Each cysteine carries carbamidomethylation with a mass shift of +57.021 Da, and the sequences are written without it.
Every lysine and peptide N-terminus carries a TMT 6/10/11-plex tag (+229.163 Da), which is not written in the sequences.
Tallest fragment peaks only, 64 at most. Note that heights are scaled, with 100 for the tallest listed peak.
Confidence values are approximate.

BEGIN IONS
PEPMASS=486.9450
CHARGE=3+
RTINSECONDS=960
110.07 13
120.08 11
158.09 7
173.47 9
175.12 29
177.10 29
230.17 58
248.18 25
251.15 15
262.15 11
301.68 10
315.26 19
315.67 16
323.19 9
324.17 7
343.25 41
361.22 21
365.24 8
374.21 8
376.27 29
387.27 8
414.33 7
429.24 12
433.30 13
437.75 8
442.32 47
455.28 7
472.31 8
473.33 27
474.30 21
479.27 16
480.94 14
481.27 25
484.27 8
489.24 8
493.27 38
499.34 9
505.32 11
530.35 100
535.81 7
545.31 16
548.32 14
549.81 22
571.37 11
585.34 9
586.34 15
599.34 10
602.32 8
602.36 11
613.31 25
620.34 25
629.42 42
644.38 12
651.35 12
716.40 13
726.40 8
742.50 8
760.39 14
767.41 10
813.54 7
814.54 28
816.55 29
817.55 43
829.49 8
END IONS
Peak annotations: y1-NH3 = 158.09, y1 = 175.12, cleaved tag = 230.17, b2++ = 251.15, y2 = 262.15, b3++ = 315.67, y3 = 361.22, b5++ = 429.24, y4 = 474.30, precursor-H2O+++ = 480.94, precursor-NH3+++ = 481.27, b2-NH3 = 484.27, b6++ = 493.27, b7++ = 549.81, y5-NH3 = 585.34, b8++ = 599.34, y5 = 602.36, b3-NH3 = 613.31, y6 = 716.40, b4-NH3 = 726.40, y7 = 829.49
Proposed peptide: RDELNQLVSR [0.99]
Elemental formula: C58[13C]4H108N19[15N]O20 | Precursor error: -1.5 ppm | Share of listed intensity explained: 33% | Bonds covered: 8 of 9 | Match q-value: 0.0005 | Species: Chaetomium thermophilum | Neutral mass: 1457.813 Da | Order not fixed by the main ion series: R1-D2

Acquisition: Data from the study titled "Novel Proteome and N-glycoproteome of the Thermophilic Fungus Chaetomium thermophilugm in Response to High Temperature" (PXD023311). Sample from Thermochaetoides thermophila. Sample conditions: strain: CGMCC 3.17990; material: mycelium; medium: CCM medium; time: 3 days growth; temperature: 30, 50 and 55 °C mixed in one TMT set; fraction: 5. Protein cleavage by trypsin. Run on Q Exactive Plus, fragmented with HCD.